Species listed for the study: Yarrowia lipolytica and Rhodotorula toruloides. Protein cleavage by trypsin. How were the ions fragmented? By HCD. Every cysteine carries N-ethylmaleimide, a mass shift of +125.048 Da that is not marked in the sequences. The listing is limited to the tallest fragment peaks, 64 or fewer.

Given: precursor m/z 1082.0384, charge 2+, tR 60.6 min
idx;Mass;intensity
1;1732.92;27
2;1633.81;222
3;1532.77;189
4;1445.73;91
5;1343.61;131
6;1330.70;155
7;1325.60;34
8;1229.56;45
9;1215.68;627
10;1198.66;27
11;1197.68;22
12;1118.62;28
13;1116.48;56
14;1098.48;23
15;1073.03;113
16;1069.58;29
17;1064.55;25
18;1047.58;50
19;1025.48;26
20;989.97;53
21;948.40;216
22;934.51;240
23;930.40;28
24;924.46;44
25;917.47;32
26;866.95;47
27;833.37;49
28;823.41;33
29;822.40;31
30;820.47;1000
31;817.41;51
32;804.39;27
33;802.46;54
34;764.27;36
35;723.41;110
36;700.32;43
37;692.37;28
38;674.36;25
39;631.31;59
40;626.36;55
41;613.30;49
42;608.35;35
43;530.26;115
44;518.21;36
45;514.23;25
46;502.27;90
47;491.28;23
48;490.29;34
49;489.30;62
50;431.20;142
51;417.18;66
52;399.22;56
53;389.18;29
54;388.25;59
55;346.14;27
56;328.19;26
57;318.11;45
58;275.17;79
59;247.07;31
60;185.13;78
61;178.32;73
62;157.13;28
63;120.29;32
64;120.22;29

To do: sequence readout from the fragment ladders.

The precursor ion at m/z 1082.0384 carries charge 2+, so its neutral mass is 2162.062 Da.

y series | from C-terminus | start H2O + H+ (19.018):
y(n) 275.17: +256.15 = a gap (could be K + Q, in either order)
y(n) 388.25: +113.08 = L/I
y(n) 489.30: +101.05 = T
y(n) 626.36: +137.06 = H
y(n) 723.41: +97.05 = P
y(n) 820.47: +97.06 = P
y(n) 934.51: +114.04 = N
y(n) 1047.58: +113.07 = L/I
y(n) 1118.62: +71.04 = A
y(n) 1215.68: +97.06 = P
y(n) 1330.70: +115.02 = D
y(n) 1445.73: +115.03 = D
y(n) 1532.77: +87.04 = S
y(n) 1633.81: +101.04 = T
Final y -> MH+: 529.26 = unidentified residues

b series, read from the N-terminus, beginning at a proton (1.007):
b2 185.13: +184.12 = a gap (could be A + L/I, in either order)
b4 431.20: +246.07 = a gap (could be D + M, in either order)
b5 530.26: +99.06 = V
b6 631.31: +101.05 = T
b8 833.37: +202.06 = a gap (could be A + M, or D + S, in either order)
b9 948.40: +115.03 = D
b11 1116.48: +168.08 = a gap (could be A + P, in either order)
b12 1229.56: +113.08 = L/I
b13 1343.61: +114.05 = N

Putting the steps together: <gap 184.12><gap 246.07>VTSDDPALNPPHTL<gap 256.15>. This is not a full sequence. Read L as L or I.

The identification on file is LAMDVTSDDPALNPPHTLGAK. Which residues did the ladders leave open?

184.12 = LA (calculated 184.121)
246.07 = MD (calculated 246.067)
256.15 = GAK (calculated 256.154)
The whole peptide comes to 2162.068 Da, against 2162.062 measured.

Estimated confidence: 0.99
Assigned peaks:
ion	m/z
a2	157.13
b2	185.13
MD internal	247.07
y3	275.17
AMD internal	318.11
MDV internal	346.14
y4	388.25
AMDV internal	417.18
b4	431.20
y5	489.30
a5	502.27
b5	530.26
y12^2+	608.35
b6-18	613.30
y6	626.36
b6	631.31
b7-18	700.32
y7	723.41
y8-18	802.46
y16^2+	817.41
y8	820.47
b8	833.37
y17^2+	866.95
y9-17	917.47
y18^2+	924.46
b9-18	930.40
y9	934.51
b9	948.40
y19^2+	989.97
y10	1047.58
parent-18^2+	1073.03
b11-18	1098.48
b11	1116.48
y11	1118.62
y12-18	1197.68
y12-17	1198.66
y12	1215.68
b12	1229.56
b13-18	1325.60
y13	1330.70
b13	1343.61
y14	1445.73
y15	1532.77
y16	1633.81